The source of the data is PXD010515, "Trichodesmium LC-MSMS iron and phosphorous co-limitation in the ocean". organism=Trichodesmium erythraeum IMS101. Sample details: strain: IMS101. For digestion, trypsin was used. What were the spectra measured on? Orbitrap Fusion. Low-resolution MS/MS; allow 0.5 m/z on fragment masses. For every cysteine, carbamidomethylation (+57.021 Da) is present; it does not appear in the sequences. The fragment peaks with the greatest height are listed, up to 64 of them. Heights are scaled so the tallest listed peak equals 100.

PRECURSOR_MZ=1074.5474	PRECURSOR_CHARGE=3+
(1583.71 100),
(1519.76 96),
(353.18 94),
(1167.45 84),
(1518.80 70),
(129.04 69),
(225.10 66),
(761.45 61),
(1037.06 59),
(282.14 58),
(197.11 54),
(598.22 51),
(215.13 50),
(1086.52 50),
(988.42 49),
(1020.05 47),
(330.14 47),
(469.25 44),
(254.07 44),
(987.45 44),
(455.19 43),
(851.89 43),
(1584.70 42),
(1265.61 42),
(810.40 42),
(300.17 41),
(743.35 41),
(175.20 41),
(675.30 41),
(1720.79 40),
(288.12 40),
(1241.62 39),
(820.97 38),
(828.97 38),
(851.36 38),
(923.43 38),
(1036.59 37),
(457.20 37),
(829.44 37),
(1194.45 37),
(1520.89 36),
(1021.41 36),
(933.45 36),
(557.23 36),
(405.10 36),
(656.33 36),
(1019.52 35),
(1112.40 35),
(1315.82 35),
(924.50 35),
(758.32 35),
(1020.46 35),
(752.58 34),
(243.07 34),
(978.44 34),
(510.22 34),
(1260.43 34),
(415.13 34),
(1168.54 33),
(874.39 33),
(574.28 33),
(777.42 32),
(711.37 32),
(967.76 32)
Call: EIGVETGGSNIQFAVHPLNGDVIVIEM(ox)NPR (highly likely, 90%)
Share of listed intensity explained: 16%; Bonds covered: 9 of 29; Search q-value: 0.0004; Protein match: Carbamoyl phosphate synthase large chain (carB, Q110M4); Location: 275-304; Species: Trichodesmium erythraeum; Neutral mass: 3220.620 Da; Order taken from the database: E1-I2, V4-G8, S9-Q12, F13-V15, H16-D21, V24-P29
Peaks accounted for:
  175.20 y1
  215.13 a2
  243.07 b2
  254.07 y2-18
  300.17 b3
  574.28 y15^3
  743.35 b8
  874.39 y7
  987.45 y8
  1019.52 y18^2
  1086.52 y9